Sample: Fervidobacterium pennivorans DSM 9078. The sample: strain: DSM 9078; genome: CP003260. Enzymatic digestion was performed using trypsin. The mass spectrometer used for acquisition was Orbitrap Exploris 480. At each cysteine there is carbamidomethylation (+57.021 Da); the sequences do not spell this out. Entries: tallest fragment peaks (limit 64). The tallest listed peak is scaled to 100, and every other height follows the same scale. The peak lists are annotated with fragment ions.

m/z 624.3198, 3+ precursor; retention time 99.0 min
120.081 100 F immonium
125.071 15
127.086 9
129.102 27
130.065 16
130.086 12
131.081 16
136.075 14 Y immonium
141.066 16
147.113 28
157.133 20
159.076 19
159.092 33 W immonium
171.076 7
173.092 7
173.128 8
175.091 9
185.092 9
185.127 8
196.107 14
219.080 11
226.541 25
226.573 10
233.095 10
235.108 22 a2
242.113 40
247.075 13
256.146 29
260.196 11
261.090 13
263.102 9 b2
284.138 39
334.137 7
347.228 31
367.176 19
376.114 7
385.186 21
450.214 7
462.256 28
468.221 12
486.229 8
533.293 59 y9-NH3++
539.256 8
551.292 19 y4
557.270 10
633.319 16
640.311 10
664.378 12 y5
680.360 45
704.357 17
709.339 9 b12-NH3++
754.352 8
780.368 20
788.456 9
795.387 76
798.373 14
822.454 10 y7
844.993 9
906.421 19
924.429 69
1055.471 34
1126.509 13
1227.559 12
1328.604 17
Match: FDPWKDLFSAINVYR
Chance of being right: 0.90
Modified residues: none; Molecular formula: C90H127N21O23; Theoretical neutral mass: 1869.9414 Da; Precursor error: -2.0 ppm; Matched intensity: 22%; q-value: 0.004; Protein match: Glycosyltransferase (Ferpe_0502, H9UAU7); Position in protein: 231-245; Order not fixed by the main ion series: F1-D2, P3-F8, S9-A10, N12-R15